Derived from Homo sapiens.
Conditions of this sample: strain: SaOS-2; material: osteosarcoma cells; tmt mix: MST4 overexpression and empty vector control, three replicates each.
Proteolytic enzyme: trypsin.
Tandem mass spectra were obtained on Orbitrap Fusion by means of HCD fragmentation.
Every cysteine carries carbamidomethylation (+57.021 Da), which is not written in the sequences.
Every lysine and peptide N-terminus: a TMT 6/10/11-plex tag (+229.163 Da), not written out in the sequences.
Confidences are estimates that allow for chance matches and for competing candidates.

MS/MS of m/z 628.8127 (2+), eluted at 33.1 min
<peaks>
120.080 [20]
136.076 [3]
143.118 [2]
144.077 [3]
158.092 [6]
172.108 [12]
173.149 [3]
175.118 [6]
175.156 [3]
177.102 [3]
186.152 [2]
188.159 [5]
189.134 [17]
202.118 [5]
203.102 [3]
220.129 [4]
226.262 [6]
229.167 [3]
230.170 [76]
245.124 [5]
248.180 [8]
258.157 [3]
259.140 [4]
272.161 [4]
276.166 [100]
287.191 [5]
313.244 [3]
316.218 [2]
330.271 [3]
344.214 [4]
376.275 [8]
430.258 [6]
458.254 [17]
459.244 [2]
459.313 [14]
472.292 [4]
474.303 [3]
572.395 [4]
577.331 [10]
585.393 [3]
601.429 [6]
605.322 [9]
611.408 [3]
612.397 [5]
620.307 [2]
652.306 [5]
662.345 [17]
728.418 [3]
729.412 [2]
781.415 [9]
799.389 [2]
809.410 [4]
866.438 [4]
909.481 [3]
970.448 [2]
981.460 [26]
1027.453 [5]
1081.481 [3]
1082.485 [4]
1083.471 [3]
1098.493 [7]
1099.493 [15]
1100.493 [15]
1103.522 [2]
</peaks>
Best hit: GGNFGFGDSR[+14.0157] (confidence 90%)
PTMs: methylation on R10 | Molecular formula: C52[13C]4H82N15[15N]O17 | Theoretical neutral mass: 1255.6148 Da | Precursor mass error: -3.2 ppm | Explained intensity: 65% | Cleavages seen: 9 of 9 | Species: Homo sapiens | Precursor neutral mass: 1255.611 Da | Stretches of unproven order: none
Peak identities:
m/z 120.080: Imm-F
m/z 172.108: y1-NH3
m/z 189.134: y1
m/z 230.170: whole tag
m/z 258.157: y2-H2O
m/z 259.140: y2-NH3
m/z 276.166: y2
m/z 287.191: b1
m/z 316.218: a2
m/z 344.214: b2
m/z 430.258: a3
m/z 458.254: b3
m/z 577.331: a4
m/z 605.322: b4
m/z 620.307: parent-NH3++
m/z 652.306: y6
m/z 662.345: b5
m/z 781.415: a6
m/z 809.410: b6
m/z 866.438: b7
m/z 970.448: y9
m/z 981.460: b8